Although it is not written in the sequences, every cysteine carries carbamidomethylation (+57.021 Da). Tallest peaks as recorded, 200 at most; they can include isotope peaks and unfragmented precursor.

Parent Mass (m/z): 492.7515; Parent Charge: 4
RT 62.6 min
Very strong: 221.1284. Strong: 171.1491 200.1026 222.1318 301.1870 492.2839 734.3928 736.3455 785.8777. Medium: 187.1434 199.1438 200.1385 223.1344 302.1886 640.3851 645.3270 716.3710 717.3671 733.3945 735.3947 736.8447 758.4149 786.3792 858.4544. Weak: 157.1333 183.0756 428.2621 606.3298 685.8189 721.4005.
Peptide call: VVAQVTCNTHHQALAYR
Probability correct: 0.90
Error: -1.4 ppm | Bond coverage: 6 of 16 | Taxon: Pseudomonas putida | Observed mass: 1966.977 Da
Annotated peaks:
171.1491,a2
199.1438,b2
685.8189,y11++
721.4005,y6
736.3455,y12++
736.8447,y12++ 13C
785.8777,y13++
786.3792,y13++ 13C
858.4544,y7

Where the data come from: The material is from Pseudomonas putida KT2440. Conditions of this sample: strain: PaW85 (KT2440 isogenic); material: whole cells; genotype: rluA deletion; medium: M9 glucose + casamino acids; time: mid-log phase. The peptides come from proteins digested with trypsin. MS/MS acquired on LTQ Orbitrap XL.